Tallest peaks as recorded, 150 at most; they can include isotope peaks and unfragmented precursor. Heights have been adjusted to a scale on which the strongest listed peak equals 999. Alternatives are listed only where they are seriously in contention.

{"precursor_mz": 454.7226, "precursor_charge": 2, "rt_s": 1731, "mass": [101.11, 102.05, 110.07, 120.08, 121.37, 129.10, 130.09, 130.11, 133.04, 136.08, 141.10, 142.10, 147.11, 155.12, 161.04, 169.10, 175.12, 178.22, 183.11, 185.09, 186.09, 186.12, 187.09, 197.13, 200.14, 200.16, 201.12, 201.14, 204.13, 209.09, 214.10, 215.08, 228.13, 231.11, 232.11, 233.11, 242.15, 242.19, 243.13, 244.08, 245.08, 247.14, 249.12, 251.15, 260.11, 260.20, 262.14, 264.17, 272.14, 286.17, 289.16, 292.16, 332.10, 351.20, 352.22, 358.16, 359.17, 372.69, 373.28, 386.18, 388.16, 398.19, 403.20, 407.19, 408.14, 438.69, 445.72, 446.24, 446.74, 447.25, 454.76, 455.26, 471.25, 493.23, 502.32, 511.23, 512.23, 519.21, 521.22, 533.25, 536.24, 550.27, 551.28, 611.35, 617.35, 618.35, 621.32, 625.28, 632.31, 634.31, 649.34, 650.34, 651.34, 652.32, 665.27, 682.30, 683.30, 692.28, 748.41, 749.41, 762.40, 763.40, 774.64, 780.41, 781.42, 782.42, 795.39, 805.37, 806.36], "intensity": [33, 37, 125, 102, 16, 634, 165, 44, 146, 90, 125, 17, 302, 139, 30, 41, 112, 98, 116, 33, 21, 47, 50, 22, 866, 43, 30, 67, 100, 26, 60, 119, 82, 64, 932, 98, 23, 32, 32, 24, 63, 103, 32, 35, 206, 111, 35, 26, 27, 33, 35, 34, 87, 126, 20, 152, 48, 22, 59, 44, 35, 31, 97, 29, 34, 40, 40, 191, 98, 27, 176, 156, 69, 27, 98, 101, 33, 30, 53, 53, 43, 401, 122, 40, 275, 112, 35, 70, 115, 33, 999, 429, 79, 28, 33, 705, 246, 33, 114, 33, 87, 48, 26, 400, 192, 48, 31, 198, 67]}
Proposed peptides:
#1 C(cam)VVFNNR - 99%
Elemental formula: C38H61N13O11S | Precursor mass error: -3.1 ppm | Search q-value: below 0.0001 | Taxon: Homo sapiens | Order not shown by the fragments: none
Explained peaks: 175.12 (y1 +R), 289.16 (y2 +N), 403.20 (y3 +N), 550.27 (y4 +F), 649.34 (y5 +V), 748.41 (y6 +V), 260.11 (b2 +C(cam)V), 359.17 (b3 +V), 272.14 (y2-NH3), 386.18 (y3-NH3), 133.04 (a1), 232.11 (a2), 445.72 (p-H2O++), 120.08 (Imm-F), 233.11 (a2 13C), 551.28 (y4 13C), 650.34 (y5 13C), 651.34 (y5 13C2), 749.41 (y6 13C)

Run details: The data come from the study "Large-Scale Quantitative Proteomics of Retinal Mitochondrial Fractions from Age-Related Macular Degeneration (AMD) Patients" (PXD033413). The sample comes from Homo sapiens. Conditions of this sample: material: retinal pigment epithelium, organelle-enriched fraction; clinical group: early AMD (Minnesota Grading System stage 2). Proteolysis was carried out with trypsin. Spectra were acquired on Orbitrap Fusion Lumos.